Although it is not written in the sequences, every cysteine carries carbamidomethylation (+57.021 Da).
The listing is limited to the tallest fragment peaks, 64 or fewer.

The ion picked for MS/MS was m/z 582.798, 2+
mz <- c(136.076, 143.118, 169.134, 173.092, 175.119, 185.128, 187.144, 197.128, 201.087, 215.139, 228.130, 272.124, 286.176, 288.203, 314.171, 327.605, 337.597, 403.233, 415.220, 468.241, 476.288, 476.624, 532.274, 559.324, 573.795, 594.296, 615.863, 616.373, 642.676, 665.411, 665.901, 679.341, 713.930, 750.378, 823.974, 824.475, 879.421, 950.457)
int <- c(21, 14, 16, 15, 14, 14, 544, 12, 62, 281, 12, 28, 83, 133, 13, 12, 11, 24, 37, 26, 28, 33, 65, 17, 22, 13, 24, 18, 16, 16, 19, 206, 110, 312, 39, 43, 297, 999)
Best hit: TLAEAFQ(deam)DLR (0.99)
Theoretical neutral mass: 1163.5823 Da; Intensity explained: 87%; Measured neutral mass: 1163.581 Da; Order taken from the database: T1-L2
Assigned peaks:
ion	m/z
y8	950.457
a2	187.144
y6	750.378
y7	879.421
b2	215.139
y5	679.341
y2	288.203
b3	286.176
y4	532.274
int. AE	201.087
b4	415.220
int. AEA	272.124
b5-H2O	468.241
y3	403.233
precursor-H2O²⁺	573.795
int. AE-CO	173.092
y1	175.119
int. LA	185.128
int. LAE	314.171
b2-H2O	197.128

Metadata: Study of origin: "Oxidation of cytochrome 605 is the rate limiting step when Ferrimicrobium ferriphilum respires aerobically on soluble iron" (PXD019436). Organism(s): Ferrimicrobium acidiphilum DSM 19497. Sample details: strain: DSM 19497; material: cells. Proteins were digested with trypsin. Instrument: Orbitrap Fusion (fragmentation by HCD).